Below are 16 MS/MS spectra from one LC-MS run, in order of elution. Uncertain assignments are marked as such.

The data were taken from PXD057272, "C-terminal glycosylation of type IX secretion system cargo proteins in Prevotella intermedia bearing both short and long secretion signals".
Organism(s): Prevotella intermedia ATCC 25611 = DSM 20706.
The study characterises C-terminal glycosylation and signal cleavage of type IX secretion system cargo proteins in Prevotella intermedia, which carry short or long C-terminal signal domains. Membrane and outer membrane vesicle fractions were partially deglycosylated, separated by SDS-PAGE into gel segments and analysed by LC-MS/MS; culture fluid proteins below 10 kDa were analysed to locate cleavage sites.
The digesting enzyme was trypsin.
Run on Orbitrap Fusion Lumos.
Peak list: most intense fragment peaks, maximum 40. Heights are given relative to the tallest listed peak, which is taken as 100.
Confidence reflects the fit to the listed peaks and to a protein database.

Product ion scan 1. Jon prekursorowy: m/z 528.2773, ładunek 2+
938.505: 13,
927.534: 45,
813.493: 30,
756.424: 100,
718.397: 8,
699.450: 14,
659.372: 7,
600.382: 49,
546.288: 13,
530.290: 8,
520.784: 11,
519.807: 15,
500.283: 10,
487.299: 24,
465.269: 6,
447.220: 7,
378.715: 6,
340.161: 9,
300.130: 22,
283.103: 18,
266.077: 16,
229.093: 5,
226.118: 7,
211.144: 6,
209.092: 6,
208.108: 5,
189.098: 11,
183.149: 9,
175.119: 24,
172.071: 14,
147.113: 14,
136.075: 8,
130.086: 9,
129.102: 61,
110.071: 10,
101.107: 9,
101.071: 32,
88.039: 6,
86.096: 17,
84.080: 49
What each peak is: [(86.096, "Imm-L/I"), (101.071, "Imm-Q"), (172.071, "b2"), (175.119, "y1"), (283.103, "b3-NH3"), (300.130, "b3"), (378.715, "y6^2"), (447.220, "y3"), (546.288, "y4"), (659.372, "y5"), (756.424, "y6")]
Top candidate: NGQPIVEE(me)R (45%) / NGQPIVE(me)ER (45%)
The site of the modification is ambiguous.

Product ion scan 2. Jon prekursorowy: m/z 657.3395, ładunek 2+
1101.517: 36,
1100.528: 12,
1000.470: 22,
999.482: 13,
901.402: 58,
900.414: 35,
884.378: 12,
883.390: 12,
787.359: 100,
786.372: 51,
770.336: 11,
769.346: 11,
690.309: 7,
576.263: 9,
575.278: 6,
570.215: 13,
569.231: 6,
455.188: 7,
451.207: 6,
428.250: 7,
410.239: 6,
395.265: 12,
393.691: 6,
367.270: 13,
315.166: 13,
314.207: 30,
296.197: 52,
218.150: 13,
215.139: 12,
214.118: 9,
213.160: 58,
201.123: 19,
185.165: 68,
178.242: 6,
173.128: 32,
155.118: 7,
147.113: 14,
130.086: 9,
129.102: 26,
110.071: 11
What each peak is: [(129.102, "y1-H2O"), (130.086, "y1-NH3"), (147.113, "y1"), (185.165, "a2"), (201.123, "y2-NH3"), (213.160, "b2"), (214.118, "internal VN"), (215.139, "internal LT"), (218.150, "y2"), (296.197, "b3-H2O"), (314.207, "b3"), (315.166, "y3-NH3"), (395.265, "b4-H2O"), (428.250, "internal LTVN"), (451.207, "y8^2"), (570.215, "internal PNN(deam)EN"), (576.263, "y5"), (690.309, "y6"), (769.346, "y7-H2O"), (770.336, "y7-NH3"), (787.359, "y7"), (883.390, "y8-H2O"), (884.378, "y8-NH3"), (901.402, "y8"), (1000.470, "y9"), (1101.517, "y10")]
Top candidate: VLTVNPNN(deam)ENAK (35%) / VLTVNPNNEN(deam)AK (30%) / VLTVNPN(deam)NENAK (25%) / VLTVN(deam)PNNENAK (5%)
The site of the modification is ambiguous.

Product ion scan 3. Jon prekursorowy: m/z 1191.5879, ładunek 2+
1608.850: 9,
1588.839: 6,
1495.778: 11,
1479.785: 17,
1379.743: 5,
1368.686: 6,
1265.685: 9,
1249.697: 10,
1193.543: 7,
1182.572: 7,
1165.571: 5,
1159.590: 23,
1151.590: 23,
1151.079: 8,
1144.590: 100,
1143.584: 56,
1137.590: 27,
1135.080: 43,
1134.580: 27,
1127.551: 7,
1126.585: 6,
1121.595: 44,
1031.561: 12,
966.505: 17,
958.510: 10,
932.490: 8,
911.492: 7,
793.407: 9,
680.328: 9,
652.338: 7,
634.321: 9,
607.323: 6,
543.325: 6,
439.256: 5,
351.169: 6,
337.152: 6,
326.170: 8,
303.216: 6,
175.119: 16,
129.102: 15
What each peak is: [(129.102, "y1-H2O"), (351.169, "y3"), (543.325, "y5-CH4SO"), (607.323, "y5"), (634.321, "b5"), (932.490, "b8"), (1182.572, "prec-NH3^2")]
Top candidate: KVNYEQGIQLENETQKQM(ox)GK via the M+1 peak (20%) / KVNYEQGIQLEN(deam)ETQKQM(ox)GK (15%) / KVNYEQGIQ(deam)LENETQKQM(ox)GK (10%) / KVNYEQGIQLENETQ(deam)KQM(ox)GK (10%)

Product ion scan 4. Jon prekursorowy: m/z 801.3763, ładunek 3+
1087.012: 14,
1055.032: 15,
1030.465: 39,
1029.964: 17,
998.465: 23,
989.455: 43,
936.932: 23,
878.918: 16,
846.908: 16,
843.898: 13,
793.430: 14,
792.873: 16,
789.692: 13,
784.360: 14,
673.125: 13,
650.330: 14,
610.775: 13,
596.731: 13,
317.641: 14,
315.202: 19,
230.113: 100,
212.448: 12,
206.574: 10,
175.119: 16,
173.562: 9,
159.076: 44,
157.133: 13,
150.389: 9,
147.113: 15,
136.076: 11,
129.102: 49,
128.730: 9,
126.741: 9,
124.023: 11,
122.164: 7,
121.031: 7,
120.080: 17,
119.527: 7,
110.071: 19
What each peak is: [(110.071, "Imm-H"), (120.080, "Imm-F"), (129.102, "y1-H2O"), (147.113, "y1"), (159.076, "b2"), (230.113, "b3"), (793.430, "y6"), (846.908, "y14-CH4SO^2"), (878.918, "y14^2"), (998.465, "y17-CH4SO^2"), (1030.465, "y17^2"), (1087.012, "y18^2")]
Top candidate: TGAISTDAENHHLM(ox)DN(deam)LRFDK (60%) / TGAISTDAEN(deam)HHLM(ox)DNLRFDK (10%)
The site of the modification is ambiguous.

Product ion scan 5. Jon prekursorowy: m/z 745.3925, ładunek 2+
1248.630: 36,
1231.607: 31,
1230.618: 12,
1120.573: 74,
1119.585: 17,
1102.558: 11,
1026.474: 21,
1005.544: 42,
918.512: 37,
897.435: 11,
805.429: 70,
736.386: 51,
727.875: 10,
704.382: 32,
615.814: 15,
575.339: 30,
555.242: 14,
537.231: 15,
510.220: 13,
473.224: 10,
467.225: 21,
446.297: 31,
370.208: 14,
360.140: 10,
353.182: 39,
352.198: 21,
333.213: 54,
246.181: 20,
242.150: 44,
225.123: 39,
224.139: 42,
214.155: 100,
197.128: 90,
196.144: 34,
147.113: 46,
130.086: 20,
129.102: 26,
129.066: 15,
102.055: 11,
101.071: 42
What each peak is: [(101.071, "a1"), (102.055, "Imm-E"), (129.102, "y1-H2O"), (130.086, "y1-NH3"), (147.113, "y1"), (214.155, "a2"), (224.139, "b2-H2O"), (225.123, "b2-NH3"), (242.150, "b2"), (246.181, "y2"), (333.213, "y3"), (352.198, "b3-H2O"), (353.182, "b3-NH3"), (360.140, "internal TEE"), (370.208, "b3"), (446.297, "y4"), (467.225, "b4-H2O"), (473.224, "internal LTEE"), (555.242, "b5-NH3"), (575.339, "y5"), (615.814, "y11-H2O^2"), (704.382, "y6"), (736.386, "prec-H2O^2"), (805.429, "y7"), (897.435, "b8-H2O"), (918.512, "y8"), (1005.544, "y9"), (1026.474, "b9-H2O"), (1102.558, "y10-H2O"), (1120.573, "y10"), (1230.618, "y11-H2O"), (1231.607, "y11-NH3"), (1248.630, "y11")]
Top candidate: QLQN(deam)SLTEELSVK (99%)

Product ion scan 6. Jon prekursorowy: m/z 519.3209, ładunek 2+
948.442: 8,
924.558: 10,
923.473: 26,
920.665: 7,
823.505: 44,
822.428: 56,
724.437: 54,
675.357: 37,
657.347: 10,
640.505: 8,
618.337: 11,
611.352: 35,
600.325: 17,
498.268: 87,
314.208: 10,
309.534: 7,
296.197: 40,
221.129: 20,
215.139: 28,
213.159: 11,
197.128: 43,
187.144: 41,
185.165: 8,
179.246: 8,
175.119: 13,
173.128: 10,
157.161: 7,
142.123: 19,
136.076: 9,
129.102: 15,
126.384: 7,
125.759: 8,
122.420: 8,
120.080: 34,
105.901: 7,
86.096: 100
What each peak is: none
Top candidate: unknown

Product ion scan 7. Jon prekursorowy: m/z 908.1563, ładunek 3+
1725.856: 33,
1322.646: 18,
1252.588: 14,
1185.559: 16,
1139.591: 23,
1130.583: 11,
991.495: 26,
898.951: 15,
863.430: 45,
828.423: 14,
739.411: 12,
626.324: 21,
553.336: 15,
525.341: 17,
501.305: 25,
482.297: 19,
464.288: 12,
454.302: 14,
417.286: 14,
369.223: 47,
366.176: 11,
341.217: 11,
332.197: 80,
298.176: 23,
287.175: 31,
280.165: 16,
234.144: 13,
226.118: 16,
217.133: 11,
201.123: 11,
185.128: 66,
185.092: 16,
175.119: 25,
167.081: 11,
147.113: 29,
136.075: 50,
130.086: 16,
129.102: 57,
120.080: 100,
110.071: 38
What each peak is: [(110.071, "Imm-H"), (120.080, "Imm-F"), (129.102, "y1-H2O"), (130.086, "y1-NH3"), (147.113, "y1"), (167.081, "internal PS-H2O"), (185.092, "internal PS"), (185.128, "b2"), (201.123, "internal SL"), (226.118, "internal PQ"), (280.165, "internal LPS-H2O"), (298.176, "internal LPS"), (332.197, "b3"), (366.176, "internal HVE"), (482.297, "internal PSLAL"), (553.336, "internal PSLALA"), (828.423, "y8"), (863.430, "y16^2"), (898.951, "y17^2"), (1130.583, "y22-H2O^2"), (1139.591, "y22^2"), (1725.856, "y16")]
Top candidate: LAFLPSLALAPQGTITH(ox)FGSHVEATK (15%) / LAFLPSLALAP(ox)QGTITHFGSHVEATK (10%) / LAFLPSLALAPQGTITHFGSH(ox)VEATK (5%)
The site of the modification is ambiguous.

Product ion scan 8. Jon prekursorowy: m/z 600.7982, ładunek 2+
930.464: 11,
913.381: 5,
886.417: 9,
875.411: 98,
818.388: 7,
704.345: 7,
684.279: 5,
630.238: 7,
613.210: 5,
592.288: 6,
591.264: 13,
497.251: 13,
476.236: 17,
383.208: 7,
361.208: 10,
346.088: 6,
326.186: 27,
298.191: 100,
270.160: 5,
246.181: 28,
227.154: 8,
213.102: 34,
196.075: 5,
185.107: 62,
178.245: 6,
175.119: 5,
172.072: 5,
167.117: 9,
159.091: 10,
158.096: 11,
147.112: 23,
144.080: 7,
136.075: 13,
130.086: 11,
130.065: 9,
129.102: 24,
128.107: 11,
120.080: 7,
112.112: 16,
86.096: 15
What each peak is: [(86.096, "Imm-L/I"), (112.112, "a1"), (129.102, "y1-H2O"), (130.086, "y1-NH3"), (147.112, "y1"), (159.091, "Imm-W"), (172.072, "internal GN"), (246.181, "y2"), (298.191, "a2"), (326.186, "b2"), (346.088, "internal DDD"), (361.208, "y3"), (383.208, "b3"), (476.236, "y4"), (497.251, "b4"), (591.264, "y5"), (592.288, "prec-NH3^2"), (704.345, "y6"), (818.388, "y7"), (875.411, "y8")]
Top candidate: (+26)-IWGNIDDDVK (85%)

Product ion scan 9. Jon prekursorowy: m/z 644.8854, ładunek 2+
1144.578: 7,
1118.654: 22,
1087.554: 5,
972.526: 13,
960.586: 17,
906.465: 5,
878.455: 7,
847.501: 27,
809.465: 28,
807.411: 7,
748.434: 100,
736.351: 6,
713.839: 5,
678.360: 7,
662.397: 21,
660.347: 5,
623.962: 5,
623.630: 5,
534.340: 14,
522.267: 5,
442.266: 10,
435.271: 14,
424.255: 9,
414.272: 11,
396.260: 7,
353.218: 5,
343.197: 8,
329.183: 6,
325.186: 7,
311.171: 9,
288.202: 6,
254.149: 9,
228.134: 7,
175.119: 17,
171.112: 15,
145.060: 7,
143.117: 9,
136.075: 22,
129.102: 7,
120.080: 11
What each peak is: [(120.080, "Imm-F"), (143.117, "a2"), (171.112, "b2"), (175.119, "y1"), (228.134, "b3"), (288.202, "y2"), (311.171, "b4-H2O"), (329.183, "b4"), (343.197, "internal AGTL"), (414.272, "a5"), (424.255, "y7^2"), (442.266, "b5"), (748.434, "y6"), (847.501, "y7"), (960.586, "y8"), (1118.654, "y10")]
Top candidate: VAGTLVP(ox)LFSLR (70%)

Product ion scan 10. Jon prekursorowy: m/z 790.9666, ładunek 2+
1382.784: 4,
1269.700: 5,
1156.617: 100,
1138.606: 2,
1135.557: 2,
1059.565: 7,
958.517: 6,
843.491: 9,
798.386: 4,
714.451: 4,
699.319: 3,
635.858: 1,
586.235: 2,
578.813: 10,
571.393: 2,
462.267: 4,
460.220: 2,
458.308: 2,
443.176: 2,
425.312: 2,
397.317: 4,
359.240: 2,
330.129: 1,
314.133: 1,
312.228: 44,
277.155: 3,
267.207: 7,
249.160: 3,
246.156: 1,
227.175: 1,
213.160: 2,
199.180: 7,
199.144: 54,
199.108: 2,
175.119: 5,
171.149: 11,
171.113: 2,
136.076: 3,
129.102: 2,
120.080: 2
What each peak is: [(171.113, "internal PT-CO"), (171.149, "a2"), (175.119, "y1"), (199.108, "internal PT"), (199.144, "b2"), (199.180, "internal LI-CO"), (213.160, "internal VL"), (227.175, "internal LI"), (246.156, "y2"), (312.228, "b3"), (314.133, "internal PTD"), (359.240, "y3"), (397.317, "a4"), (425.312, "b4"), (443.176, "internal PTDE"), (458.308, "y4"), (571.393, "y5"), (578.813, "y10^2"), (586.235, "internal PTDEE(me)"), (699.319, "internal PTDEE(me)I"), (714.451, "y6"), (843.491, "y7"), (958.517, "y8"), (1059.565, "y9"), (1138.606, "y10-H2O"), (1156.617, "y10"), (1269.700, "y11"), (1382.784, "y12")]
Top candidate: VVLIPTDEE(me)IVIAR (85%)

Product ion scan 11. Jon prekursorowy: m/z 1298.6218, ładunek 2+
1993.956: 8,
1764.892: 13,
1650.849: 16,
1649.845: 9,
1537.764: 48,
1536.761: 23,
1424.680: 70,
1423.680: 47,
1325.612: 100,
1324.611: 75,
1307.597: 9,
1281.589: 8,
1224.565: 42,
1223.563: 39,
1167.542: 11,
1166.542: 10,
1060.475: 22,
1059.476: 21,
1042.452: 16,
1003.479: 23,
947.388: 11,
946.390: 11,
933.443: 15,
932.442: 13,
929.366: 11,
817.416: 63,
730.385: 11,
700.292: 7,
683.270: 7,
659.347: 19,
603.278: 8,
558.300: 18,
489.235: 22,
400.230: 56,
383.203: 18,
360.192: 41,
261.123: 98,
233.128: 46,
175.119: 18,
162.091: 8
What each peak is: [(175.119, "y1"), (383.203, "y3-NH3"), (400.230, "y3"), (558.300, "y5"), (603.278, "y12-H2O^2"), (659.347, "y6"), (730.385, "y7"), (817.416, "y8"), (929.366, "b8-H2O"), (932.442, "y9"), (933.443, "y9 iso1"), (947.388, "b8"), (1003.479, "y10"), (1042.452, "b9-H2O"), (1060.475, "b9"), (1166.542, "y11"), (1167.542, "y11 iso1"), (1223.563, "y12"), (1224.565, "y12 iso1"), (1324.611, "y13"), (1325.612, "y13 iso1"), (1423.680, "y14"), (1424.680, "y14 iso1"), (1536.761, "y15"), (1649.845, "y16"), (1650.849, "y16 iso1")]
Top candidate: (fo)-YAVENNNNLLVTGYADSATGTPQR (40%)

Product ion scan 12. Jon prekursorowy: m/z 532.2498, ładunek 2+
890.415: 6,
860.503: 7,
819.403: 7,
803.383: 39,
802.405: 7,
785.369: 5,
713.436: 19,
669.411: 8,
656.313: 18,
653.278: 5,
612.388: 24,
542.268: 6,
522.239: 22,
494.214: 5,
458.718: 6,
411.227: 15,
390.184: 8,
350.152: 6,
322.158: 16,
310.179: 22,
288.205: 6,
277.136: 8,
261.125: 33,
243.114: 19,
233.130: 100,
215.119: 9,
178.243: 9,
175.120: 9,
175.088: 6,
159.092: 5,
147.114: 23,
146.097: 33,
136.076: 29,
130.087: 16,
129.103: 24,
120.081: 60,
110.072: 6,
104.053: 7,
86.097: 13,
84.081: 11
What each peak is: [(84.081, "Imm-K-NH3"), (104.053, "Imm-M"), (120.081, "Imm-F"), (129.103, "y1-H2O"), (130.087, "y1-NH3"), (136.076, "Imm-Y"), (146.097, "a1"), (147.114, "y1"), (233.130, "a2"), (243.114, "b2-H2O"), (261.125, "b2"), (310.179, "y2"), (390.184, "b3-H2O"), (411.227, "y3"), (494.214, "internal FNMT"), (522.239, "b4"), (542.268, "y4"), (653.278, "b5"), (656.313, "y5"), (785.369, "y6-H2O"), (803.383, "y6"), (890.415, "y7")]
Top candidate: (+26)-FSFNMTYK (85%)

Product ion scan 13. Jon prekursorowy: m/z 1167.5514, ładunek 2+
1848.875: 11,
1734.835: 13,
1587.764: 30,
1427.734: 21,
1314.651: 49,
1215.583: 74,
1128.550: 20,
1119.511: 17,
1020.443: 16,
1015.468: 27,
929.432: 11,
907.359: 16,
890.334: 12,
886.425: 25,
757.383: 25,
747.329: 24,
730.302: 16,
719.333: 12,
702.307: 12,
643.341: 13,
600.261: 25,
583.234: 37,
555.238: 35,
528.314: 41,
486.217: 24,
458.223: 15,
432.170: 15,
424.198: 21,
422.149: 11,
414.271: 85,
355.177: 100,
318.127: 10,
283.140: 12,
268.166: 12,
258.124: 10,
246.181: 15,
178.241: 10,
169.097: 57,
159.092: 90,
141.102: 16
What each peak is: [(141.102, "a2"), (159.092, "Imm-W"), (169.097, "b2"), (246.181, "y2"), (258.124, "internal AW"), (268.166, "internal PAV"), (283.140, "internal NPA"), (318.127, "internal WM"), (355.177, "b3"), (414.271, "y4"), (422.149, "internal NFC(cam)"), (432.170, "internal WMN"), (458.223, "a4"), (486.217, "b4"), (528.314, "y5"), (583.234, "b5-NH3"), (600.261, "b5"), (643.341, "y6"), (719.333, "a6"), (730.302, "b6-NH3"), (747.329, "b6"), (757.383, "y7"), (886.425, "y8"), (890.334, "b7-NH3"), (907.359, "b7"), (1015.468, "y9"), (1020.443, "b8"), (1119.511, "b9"), (1128.550, "y10"), (1215.583, "y11"), (1314.651, "y12"), (1427.734, "y13"), (1587.764, "y14"), (1734.835, "y15"), (1848.875, "y16")]
Top candidate: PAWMNFC(cam)IVSLEENDNPAVK (99%)

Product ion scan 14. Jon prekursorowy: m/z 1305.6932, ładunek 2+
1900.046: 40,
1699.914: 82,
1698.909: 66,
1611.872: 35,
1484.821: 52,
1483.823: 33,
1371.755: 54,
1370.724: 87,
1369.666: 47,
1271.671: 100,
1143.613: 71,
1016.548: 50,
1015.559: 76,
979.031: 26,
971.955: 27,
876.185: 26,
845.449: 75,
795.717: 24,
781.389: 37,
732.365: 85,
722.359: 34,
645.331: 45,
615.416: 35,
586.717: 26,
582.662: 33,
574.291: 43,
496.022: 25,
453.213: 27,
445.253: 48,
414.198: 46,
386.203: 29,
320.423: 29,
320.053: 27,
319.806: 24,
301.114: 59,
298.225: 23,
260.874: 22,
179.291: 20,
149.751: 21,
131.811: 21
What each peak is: [(301.114, "internal GQN(deam)"), (386.203, "b4"), (414.198, "internal IGQN(deam)"), (445.253, "y4"), (574.291, "y5"), (645.331, "y6"), (732.365, "y7"), (781.389, "b8-H2O"), (845.449, "y8"), (1015.559, "y10"), (1143.613, "y11"), (1271.671, "y12"), (1370.724, "y13"), (1483.823, "y14"), (1484.821, "y14 iso1"), (1611.872, "y15"), (1698.909, "y16"), (1699.914, "y16 iso1")]
Top candidate: LSGQIGQN(deam)ISQLVQQGIISAEAAQR (60%) / LSGQIGQ(deam)NISQLVQQGIISAEAAQR (20%)

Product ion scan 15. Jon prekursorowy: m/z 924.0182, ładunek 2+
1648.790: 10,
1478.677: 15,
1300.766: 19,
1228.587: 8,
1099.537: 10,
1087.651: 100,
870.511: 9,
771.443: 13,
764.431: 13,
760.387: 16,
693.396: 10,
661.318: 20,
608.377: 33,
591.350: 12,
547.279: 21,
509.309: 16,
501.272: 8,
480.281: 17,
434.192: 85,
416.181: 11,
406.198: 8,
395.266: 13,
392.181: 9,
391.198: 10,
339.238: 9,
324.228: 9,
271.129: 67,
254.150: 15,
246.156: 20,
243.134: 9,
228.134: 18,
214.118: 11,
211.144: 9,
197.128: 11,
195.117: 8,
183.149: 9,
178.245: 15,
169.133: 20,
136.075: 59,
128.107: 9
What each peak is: [(128.107, "a1"), (136.075, "Imm-Y"), (169.133, "internal VP-CO"), (183.149, "internal PI-CO"), (197.128, "internal VP"), (211.144, "internal PI"), (214.118, "internal NV"), (228.134, "internal IN"), (243.134, "a2"), (271.129, "b2"), (324.228, "internal PIL"), (391.198, "internal YIN"), (392.181, "internal DYI"), (395.266, "internal PILA"), (406.198, "a3"), (416.181, "b3-H2O"), (434.192, "b3"), (480.281, "y4"), (509.309, "internal PILAN"), (547.279, "b4"), (608.377, "internal PILANV"), (661.318, "b5"), (693.396, "y6"), (760.387, "b6"), (764.431, "y7"), (1087.651, "y10"), (1300.766, "y12")]
Top candidate: (ac)-LDYINVPILANVYVAK (90%)

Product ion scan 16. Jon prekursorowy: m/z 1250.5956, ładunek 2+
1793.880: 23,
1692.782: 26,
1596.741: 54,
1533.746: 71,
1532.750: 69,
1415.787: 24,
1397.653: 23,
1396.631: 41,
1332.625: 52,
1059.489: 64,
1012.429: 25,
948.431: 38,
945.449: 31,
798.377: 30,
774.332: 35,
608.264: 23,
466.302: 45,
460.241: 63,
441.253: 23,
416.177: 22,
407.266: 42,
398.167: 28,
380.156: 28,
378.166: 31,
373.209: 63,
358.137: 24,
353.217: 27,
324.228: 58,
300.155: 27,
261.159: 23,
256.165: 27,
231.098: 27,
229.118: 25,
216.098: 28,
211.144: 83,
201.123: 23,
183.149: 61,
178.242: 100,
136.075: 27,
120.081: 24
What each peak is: [(120.081, "Imm-F"), (201.123, "a2"), (229.118, "b2"), (300.155, "b3"), (373.209, "y3"), (378.166, "internal TEF"), (416.177, "internal EANT"), (460.241, "y4"), (774.332, "b7-NH3"), (948.431, "y8-CH4SO"), (1012.429, "y8"), (1332.625, "y12-CH4SO"), (1396.631, "y12"), (1532.750, "y14-CH4SO"), (1533.746, "y14-CH4SO iso1"), (1596.741, "y14")]
Top candidate: VEANTEFISIAEAIDM(ox)FE(me)SPEK (30%) / VEANTEFISIAEAID(me)M(ox)FESPEK (5%)
The site of the modification is ambiguous.